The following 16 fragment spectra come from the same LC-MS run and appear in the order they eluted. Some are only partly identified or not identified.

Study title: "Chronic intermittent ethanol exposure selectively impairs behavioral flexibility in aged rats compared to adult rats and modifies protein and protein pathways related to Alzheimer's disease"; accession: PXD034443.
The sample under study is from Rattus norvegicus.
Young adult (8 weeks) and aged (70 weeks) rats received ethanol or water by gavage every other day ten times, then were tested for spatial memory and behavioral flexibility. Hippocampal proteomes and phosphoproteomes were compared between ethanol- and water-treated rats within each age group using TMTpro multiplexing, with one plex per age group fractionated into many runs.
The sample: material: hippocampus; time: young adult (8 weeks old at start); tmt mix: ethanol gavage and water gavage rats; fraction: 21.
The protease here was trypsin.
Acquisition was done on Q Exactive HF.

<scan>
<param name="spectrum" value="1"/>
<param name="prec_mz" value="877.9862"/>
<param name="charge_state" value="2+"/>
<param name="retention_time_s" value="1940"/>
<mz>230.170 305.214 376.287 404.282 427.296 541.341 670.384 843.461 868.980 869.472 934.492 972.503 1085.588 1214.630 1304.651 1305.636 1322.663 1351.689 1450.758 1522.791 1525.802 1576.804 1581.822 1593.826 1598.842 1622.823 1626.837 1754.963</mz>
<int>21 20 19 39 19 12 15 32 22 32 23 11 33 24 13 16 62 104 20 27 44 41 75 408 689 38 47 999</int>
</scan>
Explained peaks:
- 1754.963: p
- 1351.689: y8
- 404.282: b1
- 1085.588: y6
- 869.472: p-NH3^2+
- 1214.630: y7
- 934.492: b5
- 868.980: p-H2O^2+
- 305.214: tag ion
- 376.287: a1
- 670.384: b3
- 1304.651: b8
- 541.341: b2
- 972.503: y5
Peptide call: [TMTpro]-VHELEQQNK[TMTpro] + a sodium ion in place of a proton (+21.982 Da) (site open)
Confidence: 0.40

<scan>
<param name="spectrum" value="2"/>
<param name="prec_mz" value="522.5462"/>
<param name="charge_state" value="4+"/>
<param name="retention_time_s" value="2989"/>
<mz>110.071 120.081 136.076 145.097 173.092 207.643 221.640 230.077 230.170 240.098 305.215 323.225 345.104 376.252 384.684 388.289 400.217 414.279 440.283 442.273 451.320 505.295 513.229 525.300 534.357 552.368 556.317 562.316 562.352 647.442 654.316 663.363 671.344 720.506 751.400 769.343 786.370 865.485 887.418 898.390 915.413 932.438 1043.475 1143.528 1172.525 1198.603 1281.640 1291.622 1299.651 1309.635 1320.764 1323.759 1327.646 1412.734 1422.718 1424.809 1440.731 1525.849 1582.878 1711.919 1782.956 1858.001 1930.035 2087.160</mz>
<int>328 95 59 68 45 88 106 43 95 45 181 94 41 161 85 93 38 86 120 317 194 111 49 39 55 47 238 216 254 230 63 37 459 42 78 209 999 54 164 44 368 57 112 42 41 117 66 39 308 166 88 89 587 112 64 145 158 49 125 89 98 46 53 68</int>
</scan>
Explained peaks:
- 1327.646: b9
- 1299.651: a9
- 647.442: y3
- 562.316: b3
- 451.320: y1
- 305.215: tag ion
- 1309.635: b9-H2O
- 376.252: b1
- 1440.731: b10
- 1424.809: y9
- 1582.878: y11
- 1198.603: b8
- 1412.734: a10
- 505.295: b2
- 1323.759: y8
- 1711.919: y12
- 2087.160: p
- 1422.718: b10-H2O
- 136.076: imm(Y)
- 534.357: y2
- 1525.849: y10
- 663.363: b4
Peptide call: [TMTpro]-AEGTTYRDELLT[Dehydrated]K[TMTpro]
Confidence: 0.70

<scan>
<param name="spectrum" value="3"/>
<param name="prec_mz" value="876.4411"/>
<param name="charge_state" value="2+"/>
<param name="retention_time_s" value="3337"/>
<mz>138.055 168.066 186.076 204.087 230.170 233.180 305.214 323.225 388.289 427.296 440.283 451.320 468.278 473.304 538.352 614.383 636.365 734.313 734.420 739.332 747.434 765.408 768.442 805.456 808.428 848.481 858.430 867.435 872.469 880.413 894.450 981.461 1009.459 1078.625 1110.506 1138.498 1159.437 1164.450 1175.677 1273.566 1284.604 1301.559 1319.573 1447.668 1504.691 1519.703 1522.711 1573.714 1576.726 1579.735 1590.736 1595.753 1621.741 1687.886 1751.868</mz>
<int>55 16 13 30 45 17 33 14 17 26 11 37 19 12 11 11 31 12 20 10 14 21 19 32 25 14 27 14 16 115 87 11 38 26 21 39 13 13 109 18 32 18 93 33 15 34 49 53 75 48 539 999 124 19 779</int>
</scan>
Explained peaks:
- 1751.868: p
- 894.450: y4
- 1138.498: b6
- 451.320: y1
- 305.214: tag ion
- 1284.604: y7
- 858.430: b4
- 1110.506: a6
- 765.408: y3
- 468.278: b1
- 1273.566: a7
- 1301.559: b7
- 867.435: p-H2O^2+
- 440.283: a1
- 614.383: y2
Peptide call: [TMTpro]-YFQDEEYK[TMTpro], carrying a sodium ion in place of a proton (+21.982 Da) at an undetermined site
Confidence: 0.40

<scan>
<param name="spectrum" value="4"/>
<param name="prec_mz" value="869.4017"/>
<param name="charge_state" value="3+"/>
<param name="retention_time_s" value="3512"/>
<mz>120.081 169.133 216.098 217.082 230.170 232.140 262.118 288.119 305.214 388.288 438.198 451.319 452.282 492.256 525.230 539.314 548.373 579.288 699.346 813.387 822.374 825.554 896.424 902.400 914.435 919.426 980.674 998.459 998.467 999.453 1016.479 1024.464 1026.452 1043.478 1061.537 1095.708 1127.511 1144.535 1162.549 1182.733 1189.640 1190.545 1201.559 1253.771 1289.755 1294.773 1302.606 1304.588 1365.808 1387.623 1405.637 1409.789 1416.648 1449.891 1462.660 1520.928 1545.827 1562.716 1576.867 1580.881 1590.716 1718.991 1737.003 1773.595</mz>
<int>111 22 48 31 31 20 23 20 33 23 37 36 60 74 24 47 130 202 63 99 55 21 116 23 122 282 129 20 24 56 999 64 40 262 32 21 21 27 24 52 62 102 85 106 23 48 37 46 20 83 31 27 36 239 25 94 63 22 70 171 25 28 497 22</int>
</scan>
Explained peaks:
- 1016.479: y9
- 919.426: y8
- 1043.478: b6
- 579.288: y5
- 914.435: b5
- 896.424: b5-H2O
- 120.081: imm(F)
- 1190.545: b7
- 813.387: b4
- 1201.559: y11
- 1387.623: b9-H2O
- 492.256: y4
- 699.346: b3
- 452.282: b1
- 999.453: y9-NH3
- 822.374: y7
- 216.098: NT internal
- 539.314: b2
- 1304.588: b8
- 1026.452: b6-NH3
- 1302.606: y12
- 438.198: PPQD internal
- 1416.648: y13
- 305.214: tag ion
- 1405.637: b9
- 1144.535: y10
- 1590.716: b11
- 1462.660: b10
- 998.467: y9-H2O
- 525.230: PPQDS internal
- 1162.549: a7
- 262.118: FN internal
- 902.400: y8-NH3
- 1562.716: a11
- 1127.511: y10-NH3
- 232.140: y2
Peptide call: [TMTpro]-FSC[Carbamidomethyl]NTEFNTGQPPQDSPYGR
Confidence: 0.99

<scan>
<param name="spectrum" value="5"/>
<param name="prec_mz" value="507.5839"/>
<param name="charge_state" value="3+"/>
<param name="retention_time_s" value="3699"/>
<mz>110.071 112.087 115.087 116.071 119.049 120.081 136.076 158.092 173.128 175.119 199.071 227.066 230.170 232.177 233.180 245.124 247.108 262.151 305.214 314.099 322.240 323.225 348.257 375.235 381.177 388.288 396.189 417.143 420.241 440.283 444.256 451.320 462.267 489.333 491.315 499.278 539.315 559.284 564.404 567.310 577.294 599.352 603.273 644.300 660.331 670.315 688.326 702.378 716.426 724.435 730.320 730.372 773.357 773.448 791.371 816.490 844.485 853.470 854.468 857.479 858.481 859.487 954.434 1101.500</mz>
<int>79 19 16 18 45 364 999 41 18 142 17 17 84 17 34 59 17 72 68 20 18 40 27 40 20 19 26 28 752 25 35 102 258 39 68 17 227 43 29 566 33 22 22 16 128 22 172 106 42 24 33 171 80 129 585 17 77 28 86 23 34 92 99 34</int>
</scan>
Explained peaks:
- 136.076: imm(Y)
- 420.241: b1
- 791.371: y7
- 567.310: b2
- 120.081: imm(F)
- 462.267: y4
- 539.315: a2
- 730.372: b3
- 175.119: y1
- 660.331: y6
- 702.378: a3
- 954.434: y8
- 773.357: y7-H2O
- 262.151: y2
- 305.214: tag ion
- 245.124: y2-NH3
- 559.284: y5-H2O
- 158.092: y1-NH3
- 375.235: y3
- 444.256: y4-H2O
- 1101.500: y9
- 577.294: y5
- 417.143: MT[Dehydrated]DS internal
- 396.189: y7^2+
- 112.087: imm(R-NH3)
- 199.071: T[Dehydrated]D internal
Peptide call: [TMTpro]-DFYMT[Dehydrated]DSISR
Confidence: 0.80
Other contenders: [TMTpro]-DFYMTD[Dehydrated]SISR [0.10]
Same sequence; the site is what is uncertain.

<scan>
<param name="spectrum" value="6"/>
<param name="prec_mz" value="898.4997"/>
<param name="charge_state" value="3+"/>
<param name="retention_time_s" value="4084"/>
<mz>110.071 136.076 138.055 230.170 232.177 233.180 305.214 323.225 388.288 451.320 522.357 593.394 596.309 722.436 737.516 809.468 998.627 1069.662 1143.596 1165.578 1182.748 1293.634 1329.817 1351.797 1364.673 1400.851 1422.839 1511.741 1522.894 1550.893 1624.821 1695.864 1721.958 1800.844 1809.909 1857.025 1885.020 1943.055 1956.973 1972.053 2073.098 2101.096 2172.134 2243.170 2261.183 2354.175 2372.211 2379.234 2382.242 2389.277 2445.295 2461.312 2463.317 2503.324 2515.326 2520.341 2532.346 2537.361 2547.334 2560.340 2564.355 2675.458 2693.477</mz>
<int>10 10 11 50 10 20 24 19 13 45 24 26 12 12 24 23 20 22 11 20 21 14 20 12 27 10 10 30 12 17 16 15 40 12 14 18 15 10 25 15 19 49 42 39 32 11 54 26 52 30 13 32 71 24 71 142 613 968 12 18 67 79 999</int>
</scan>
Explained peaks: no ion series assigned
Peptide call: unknown

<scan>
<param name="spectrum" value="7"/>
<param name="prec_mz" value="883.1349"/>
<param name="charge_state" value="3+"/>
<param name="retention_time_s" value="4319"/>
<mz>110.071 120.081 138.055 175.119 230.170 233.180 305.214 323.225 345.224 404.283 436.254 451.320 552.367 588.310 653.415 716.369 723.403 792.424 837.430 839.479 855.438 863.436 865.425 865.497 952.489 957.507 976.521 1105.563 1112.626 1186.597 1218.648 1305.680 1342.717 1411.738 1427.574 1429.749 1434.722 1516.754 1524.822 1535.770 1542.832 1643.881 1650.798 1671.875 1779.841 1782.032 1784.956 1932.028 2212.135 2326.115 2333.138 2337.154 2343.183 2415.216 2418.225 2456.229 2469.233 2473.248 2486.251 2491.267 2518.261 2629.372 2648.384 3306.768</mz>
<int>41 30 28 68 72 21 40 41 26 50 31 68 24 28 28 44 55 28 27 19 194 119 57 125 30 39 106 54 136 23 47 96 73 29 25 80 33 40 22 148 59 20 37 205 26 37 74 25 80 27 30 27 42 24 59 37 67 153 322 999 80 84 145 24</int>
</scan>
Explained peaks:
- 1671.875: b9
- 1535.770: y13
- 1112.626: b4
- 863.436: y7
- 976.521: y8
- 1305.680: y11
- 2212.135: y16
- 1429.749: b7
- 1784.956: b10
- 1342.717: b6
- 175.119: y1
- 1542.832: b8
- 1105.563: y9
- 1218.648: y10
- 716.369: y6
- 305.214: tag ion
- 957.507: b11-H2O^2+
- 1650.798: y14
- 1434.722: y12
- 436.254: b1
- 120.081: imm(F)
- 1411.738: b7-H2O
- 588.310: y5
- 345.224: y3
- 1779.841: y15
- 1932.028: b11
- 1524.822: b8-H2O
- 1643.881: a9
Peptide call: [TMTpro]-MK[TMTpro]EDTESLEIFQNEVAR
Confidence: 0.99

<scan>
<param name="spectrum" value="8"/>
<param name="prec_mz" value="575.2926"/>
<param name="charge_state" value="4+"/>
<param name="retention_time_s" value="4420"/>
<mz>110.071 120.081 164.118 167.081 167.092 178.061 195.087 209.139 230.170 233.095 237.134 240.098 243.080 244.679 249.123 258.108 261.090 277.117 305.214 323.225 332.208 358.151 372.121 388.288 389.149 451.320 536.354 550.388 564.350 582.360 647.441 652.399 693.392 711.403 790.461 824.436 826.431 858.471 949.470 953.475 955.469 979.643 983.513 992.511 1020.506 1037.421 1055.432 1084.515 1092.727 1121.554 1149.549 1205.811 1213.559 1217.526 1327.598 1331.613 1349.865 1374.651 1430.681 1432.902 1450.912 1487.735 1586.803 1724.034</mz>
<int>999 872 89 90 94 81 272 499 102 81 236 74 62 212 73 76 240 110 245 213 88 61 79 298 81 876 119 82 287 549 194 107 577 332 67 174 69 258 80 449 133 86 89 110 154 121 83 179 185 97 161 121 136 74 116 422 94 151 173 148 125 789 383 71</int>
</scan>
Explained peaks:
- 451.320: y1
- 120.081: imm(F)
- 693.392: b3
- 582.360: y2
- 953.475: b5
- 711.403: y3
- 564.350: b2
- 858.471: y4
- 305.214: tag ion
- 1084.515: b6
- 824.436: b4
- 1213.559: b7
- 536.354: a2
- 389.149: MEQ internal
Peptide call: K[TMTpro]MEMEMEQVFEMK[TMTpro]
Confidence: 0.99

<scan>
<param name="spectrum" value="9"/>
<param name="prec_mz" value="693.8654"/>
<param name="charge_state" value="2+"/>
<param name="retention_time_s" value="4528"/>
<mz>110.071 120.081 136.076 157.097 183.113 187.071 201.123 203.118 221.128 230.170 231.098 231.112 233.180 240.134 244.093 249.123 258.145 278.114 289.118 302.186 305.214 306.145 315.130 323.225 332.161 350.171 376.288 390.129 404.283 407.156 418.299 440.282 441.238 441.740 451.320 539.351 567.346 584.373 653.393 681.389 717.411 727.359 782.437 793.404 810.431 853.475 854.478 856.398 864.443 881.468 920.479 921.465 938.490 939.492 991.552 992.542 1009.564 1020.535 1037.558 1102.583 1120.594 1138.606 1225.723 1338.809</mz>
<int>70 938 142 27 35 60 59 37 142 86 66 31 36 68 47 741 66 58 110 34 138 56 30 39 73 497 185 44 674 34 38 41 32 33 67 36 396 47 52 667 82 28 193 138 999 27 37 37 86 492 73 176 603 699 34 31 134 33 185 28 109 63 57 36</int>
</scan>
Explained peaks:
- 810.431: b4
- 120.081: imm(F)
- 249.123: y2
- 939.492: b6 iso1
- 404.283: b1
- 681.389: b3
- 938.490: b6
- 350.171: y3
- 881.468: b5
- 567.346: b2
- 782.437: a4
- 1037.558: b7
- 376.288: a1
- 921.465: b6-NH3
- 136.076: imm(Y)
- 305.214: tag ion
- 793.404: b4-NH3
- 1009.564: a7
- 1120.594: b8-H2O
- 864.443: b5-NH3
- 920.479: b6-H2O
- 332.161: y3-H2O
- 240.134: GVT-H2O internal
- 258.145: GVT internal
- 1138.606: b8
- 201.123: VT internal
- 278.114: YN internal
- 653.393: a3
- 244.093: NE internal
- 539.351: a2
- 183.113: VT-H2O internal
- 407.156: YNE internal
- 1020.535: b7-NH3
- 231.112: y2-H2O
- 315.130: NEA internal
- 157.097: GV internal
- 853.475: a5
Peptide call: [TMTpro]-VYNEAGVTFT[Dehydrated]
Confidence: 0.85

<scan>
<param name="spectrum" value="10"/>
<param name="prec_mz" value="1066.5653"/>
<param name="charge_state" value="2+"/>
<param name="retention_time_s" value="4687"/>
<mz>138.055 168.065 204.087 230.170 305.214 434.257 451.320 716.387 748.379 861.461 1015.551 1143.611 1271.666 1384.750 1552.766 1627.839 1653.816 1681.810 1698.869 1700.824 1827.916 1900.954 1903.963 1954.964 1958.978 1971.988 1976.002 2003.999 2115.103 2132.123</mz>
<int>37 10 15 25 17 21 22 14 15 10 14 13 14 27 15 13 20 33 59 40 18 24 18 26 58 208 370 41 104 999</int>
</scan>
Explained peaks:
- 2132.123: p
- 1698.869: y11
- 1681.810: b11
- 1384.750: y8
- 451.320: y1
- 434.257: b1
- 1653.816: a11
- 305.214: tag ion
- 748.379: b4
- 1271.666: y7
- 716.387: y3
- 1015.551: y5
- 1627.839: y10
- 1143.611: y6
- 861.461: b5
Peptide call: [TMTpro]-EANELQQWINEK[TMTpro] plus a sodium ion in place of a proton (+21.982 Da), site not determined
Confidence: 0.40

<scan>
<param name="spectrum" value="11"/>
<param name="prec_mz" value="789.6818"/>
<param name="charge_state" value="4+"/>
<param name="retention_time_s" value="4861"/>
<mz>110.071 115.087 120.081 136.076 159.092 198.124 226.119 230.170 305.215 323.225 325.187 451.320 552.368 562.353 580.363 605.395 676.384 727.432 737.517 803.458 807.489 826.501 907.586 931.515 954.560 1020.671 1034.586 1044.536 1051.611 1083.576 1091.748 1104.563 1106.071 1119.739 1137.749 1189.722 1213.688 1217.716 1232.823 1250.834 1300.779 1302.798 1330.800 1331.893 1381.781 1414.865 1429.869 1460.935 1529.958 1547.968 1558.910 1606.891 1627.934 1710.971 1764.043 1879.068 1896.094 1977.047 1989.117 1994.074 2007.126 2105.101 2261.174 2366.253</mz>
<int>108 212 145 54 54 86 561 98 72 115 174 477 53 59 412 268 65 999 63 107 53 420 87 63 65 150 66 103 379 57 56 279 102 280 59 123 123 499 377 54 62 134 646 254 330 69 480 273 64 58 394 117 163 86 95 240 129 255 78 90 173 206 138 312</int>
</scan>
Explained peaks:
- 727.432: y3
- 1330.800: b6
- 226.119: QP internal
- 1217.716: b5
- 1429.869: b7
- 451.320: y1
- 826.501: y4
- 580.363: y2
- 1558.910: b8
- 1051.611: y6
- 1232.823: b6-H3PO4
- 1119.739: b5-H3PO4
- 1460.935: b8-H3PO4
- 1977.047: b12
- 1331.893: b7-H3PO4
- 1879.068: b12-H3PO4
- 2105.101: b13
- 325.187: PQV internal
- 2007.126: b13-H3PO4
- 1627.934: b9-H2O
- 1020.671: b4-H3PO4
- 120.081: imm(F)
- 1302.798: a6
- 1189.722: a5
- 1044.536: b13-NH3^2+
- 1764.043: b11-H3PO4
- 907.586: b3-H3PO4
- 198.124: QP-CO internal
- 305.215: tag ion
- 1034.586: y6-NH3
- 954.560: y5
- 737.517: b1
- 931.515: b11^2+
- 562.353: y2-H2O
- 1547.968: b9-H3PO4
Peptide call: [TMTpro]-K[TMTpro]TS[Phospho]LVIVESTDDQPQVFEK[TMTpro]
Confidence: 0.85
Other contenders: [TMTpro]-K[TMTpro]T[Phospho]SLVIVESTDDQPQVFEK[TMTpro] [0.10]
Same sequence; the site is what is uncertain.

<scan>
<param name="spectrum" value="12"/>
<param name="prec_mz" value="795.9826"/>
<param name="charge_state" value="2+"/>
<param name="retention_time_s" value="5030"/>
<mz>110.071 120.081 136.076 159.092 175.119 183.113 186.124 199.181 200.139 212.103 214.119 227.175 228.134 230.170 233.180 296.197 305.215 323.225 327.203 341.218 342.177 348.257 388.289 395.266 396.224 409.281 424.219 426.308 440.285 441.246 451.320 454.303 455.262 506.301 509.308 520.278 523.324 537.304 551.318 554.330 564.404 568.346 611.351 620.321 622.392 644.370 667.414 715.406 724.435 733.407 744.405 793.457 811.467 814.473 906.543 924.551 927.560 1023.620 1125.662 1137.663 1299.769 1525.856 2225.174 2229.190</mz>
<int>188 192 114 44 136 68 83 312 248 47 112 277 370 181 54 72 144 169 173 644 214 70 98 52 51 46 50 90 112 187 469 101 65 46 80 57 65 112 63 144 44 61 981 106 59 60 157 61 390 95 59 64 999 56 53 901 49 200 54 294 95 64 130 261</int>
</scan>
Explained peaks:
- 811.467: y4
- 611.351: y2
- 924.551: y5
- 341.218: b3
- 451.320: y1
- 724.435: y3
- 228.134: IN internal
- 199.181: a2
- 1137.663: y7
- 227.175: b2
- 200.139: IN-CO internal
- 342.177: NIN internal
- 1023.620: y6
- 441.246: NINV internal
- 327.203: INV internal
- 667.414: b6
- 305.215: tag ion
- 214.119: NV internal
- 440.285: INVL internal
- 454.303: b4
- 426.308: a4
- 186.124: NV-CO internal
- 455.262: ININ internal
- 793.457: y4-H2O
- 551.318: b5-NH3
- 568.346: b5
- 906.543: y5-H2O
Peptide call: LININVLSIC[Carbamidomethyl]K[TMTpro]
Confidence: 0.99

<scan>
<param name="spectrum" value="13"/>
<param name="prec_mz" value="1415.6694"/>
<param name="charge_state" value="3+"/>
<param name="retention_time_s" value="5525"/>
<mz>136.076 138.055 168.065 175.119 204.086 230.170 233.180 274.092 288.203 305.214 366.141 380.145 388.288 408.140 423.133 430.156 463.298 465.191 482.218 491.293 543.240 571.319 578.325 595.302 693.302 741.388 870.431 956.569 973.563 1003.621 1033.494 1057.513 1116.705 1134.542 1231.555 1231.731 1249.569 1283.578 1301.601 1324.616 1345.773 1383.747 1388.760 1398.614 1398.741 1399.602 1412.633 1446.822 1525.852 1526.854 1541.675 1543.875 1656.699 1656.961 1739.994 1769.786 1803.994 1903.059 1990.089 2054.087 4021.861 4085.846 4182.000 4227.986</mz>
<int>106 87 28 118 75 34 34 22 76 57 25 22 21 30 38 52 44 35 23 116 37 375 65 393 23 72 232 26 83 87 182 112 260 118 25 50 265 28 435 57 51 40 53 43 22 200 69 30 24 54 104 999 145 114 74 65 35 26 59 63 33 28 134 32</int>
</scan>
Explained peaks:
- 1543.875: y11
- 571.319: y5
- 1249.569: b7
- 1116.705: y7
- 870.431: b4
- 1033.494: b5
- 1656.699: b10
- 175.119: y1
- 1134.542: b6
- 491.293: b1
- 1656.961: y12
- 136.076: imm(Y)
- 1541.675: b9
- 1003.621: y6
- 973.563: PTNDLK[TMTpro] internal
- 288.203: y2
- 1739.994: y13-CH4SO
- 741.388: b3
- 1412.633: b8
- 1769.786: b11
- 578.325: b2
- 2054.087: y15
- 1990.089: y15-CH4SO
- 305.214: tag ion
- 1526.854: y11-NH3
- 1345.773: y9
- 1231.731: y8
- 463.298: a1
- 423.133: C[Carbamidomethyl]FD internal
- 1803.994: y13
- 408.140: DYE internal
- 1446.822: y10
- 1903.059: y14-CH4SO
- 1231.555: b7-H2O
- 1525.852: y11-H2O
- 380.145: SYE internal
Peptide call: [TMTpro]-WSYEYTDYEDLC[Carbamidomethyl]FDSYM[Oxidation]IPTNDLK[TMTpro]PGELR
Confidence: 0.99

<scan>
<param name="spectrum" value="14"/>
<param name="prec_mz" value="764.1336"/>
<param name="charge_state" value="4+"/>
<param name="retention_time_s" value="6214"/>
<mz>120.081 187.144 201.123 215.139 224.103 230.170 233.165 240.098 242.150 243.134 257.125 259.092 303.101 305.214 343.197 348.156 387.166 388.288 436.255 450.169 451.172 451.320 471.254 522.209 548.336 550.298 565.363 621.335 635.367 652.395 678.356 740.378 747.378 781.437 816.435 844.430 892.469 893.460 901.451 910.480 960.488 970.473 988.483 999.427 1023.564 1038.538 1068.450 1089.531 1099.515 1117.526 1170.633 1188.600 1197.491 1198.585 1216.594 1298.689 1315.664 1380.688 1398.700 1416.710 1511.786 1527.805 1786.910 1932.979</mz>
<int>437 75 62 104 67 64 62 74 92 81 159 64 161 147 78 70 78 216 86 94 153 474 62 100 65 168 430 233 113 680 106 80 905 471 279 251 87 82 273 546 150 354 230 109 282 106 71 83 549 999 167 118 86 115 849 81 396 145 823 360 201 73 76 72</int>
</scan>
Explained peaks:
- 1117.526: b9-H3PO4
- 747.378: b5-H3PO4
- 1216.594: b10-H3PO4
- 652.395: y3
- 910.480: y5
- 451.320: y1
- 781.437: y4
- 120.081: imm(F)
- 565.363: y2
- 1315.664: b11-H3PO4
- 1416.710: b12-H3PO4
- 1023.564: y6
- 901.451: b7-H3PO4
- 844.430: b6-H3PO4
- 621.335: b3
- 988.483: b8-H3PO4
- 550.298: b2
- 1170.633: y7
- 257.125: QQ internal
- 305.214: tag ion
- 635.367: y3-NH3
- 999.427: b7
- 678.356: b4
- 215.139: TL internal
- 242.150: LQ internal
- 892.469: y5-H2O
- 1197.491: b9-H2O
- 436.255: b1
- 893.460: y5-NH3
- 1298.689: y8
- 243.134: LE internal
- 343.197: TLQ internal
- 187.144: TL-CO internal
- 1932.979: b16-H3PO4
- 1068.450: b8-H2O
- 548.336: y2-NH3
- 259.092: EE internal
- 201.123: VT internal
- 471.254: TLQQ internal
Peptide call: [TMTpro]-MNAGS[Phospho]PGSEVVTLQQFLEESNK[TMTpro]
Confidence: 0.98

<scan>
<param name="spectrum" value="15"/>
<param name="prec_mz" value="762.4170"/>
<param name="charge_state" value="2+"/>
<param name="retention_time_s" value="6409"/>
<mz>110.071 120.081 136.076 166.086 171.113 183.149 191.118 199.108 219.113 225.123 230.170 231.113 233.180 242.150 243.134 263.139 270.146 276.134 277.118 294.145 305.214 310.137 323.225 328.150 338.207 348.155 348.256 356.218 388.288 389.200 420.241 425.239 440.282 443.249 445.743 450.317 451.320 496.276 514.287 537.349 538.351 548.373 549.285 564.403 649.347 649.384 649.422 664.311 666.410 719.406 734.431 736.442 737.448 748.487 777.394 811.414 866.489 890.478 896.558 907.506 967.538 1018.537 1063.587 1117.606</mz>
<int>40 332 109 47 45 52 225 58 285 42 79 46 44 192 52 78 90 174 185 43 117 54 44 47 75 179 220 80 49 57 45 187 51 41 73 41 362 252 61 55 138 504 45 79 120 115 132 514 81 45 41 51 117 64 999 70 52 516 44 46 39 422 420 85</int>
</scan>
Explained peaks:
- 777.394: b4
- 890.478: b5
- 664.311: b3
- 1018.537: b6
- 120.081: imm(F)
- 277.118: y2-NH3
- 276.134: y2-H2O
- 305.214: tag ion
- 1117.606: b7
- 166.086: y1
- 420.241: b1
- 549.285: b2
- 294.145: y2
Peptide call: [TMTpro]-DEDILQVLQF
Confidence: 0.99

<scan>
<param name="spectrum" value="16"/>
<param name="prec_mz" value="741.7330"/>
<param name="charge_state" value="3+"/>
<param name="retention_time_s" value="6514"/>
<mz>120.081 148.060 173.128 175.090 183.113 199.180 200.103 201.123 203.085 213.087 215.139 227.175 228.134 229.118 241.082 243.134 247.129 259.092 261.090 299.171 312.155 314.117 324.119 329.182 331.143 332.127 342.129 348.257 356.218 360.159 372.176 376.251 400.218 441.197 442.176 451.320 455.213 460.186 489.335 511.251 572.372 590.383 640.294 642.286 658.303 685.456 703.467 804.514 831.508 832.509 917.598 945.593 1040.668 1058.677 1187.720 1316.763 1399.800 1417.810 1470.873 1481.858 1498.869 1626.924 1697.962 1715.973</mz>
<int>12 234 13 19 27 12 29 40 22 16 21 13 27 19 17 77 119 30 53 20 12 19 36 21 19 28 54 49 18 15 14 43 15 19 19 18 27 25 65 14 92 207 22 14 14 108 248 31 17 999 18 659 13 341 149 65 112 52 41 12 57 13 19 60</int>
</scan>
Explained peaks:
- 832.509: b5
- 945.593: b6
- 1058.677: b7
- 703.467: b4
- 148.060: y1
- 590.383: b3
- 1187.720: b8
- 247.129: y2
- 1399.800: b10-H2O
- 685.456: b4-H2O
- 572.372: b3-H2O
- 243.134: LE internal
- 489.335: b2
- 1316.763: b9
- 1715.973: b13
- 1498.869: b11-H2O
- 261.090: ME internal
- 1417.810: b10
- 348.257: a1
- 376.251: b1
- 201.123: TV internal
- 804.514: a5
- 259.092: EE internal
- 200.103: QA internal
- 332.127: AME internal
- 228.134: VQ internal
- 183.113: TV-H2O internal
- 460.186: QAME internal
- 203.085: AM internal
- 329.182: TVQ internal
- 215.139: LT internal
- 299.171: VQA internal
- 314.117: AME-H2O internal
- 1697.962: b13-H2O
- 331.143: QAM internal
- 229.118: y2-H2O
- 175.090: AM-CO internal
- 356.218: LEL internal
- 917.598: a6
- 241.082: EE-H2O internal
- 400.218: TVQA internal
- 360.159: MEV internal
- 372.176: LEE internal
- 173.128: TV-CO internal
- 227.175: LL internal
- 1626.924: b12-H2O
- 1040.668: b7-H2O
- 199.180: LL-CO internal
Peptide call: [TMTpro]-ALTLELLEETVQAMEVE as its M+1 isotope
Confidence: 0.99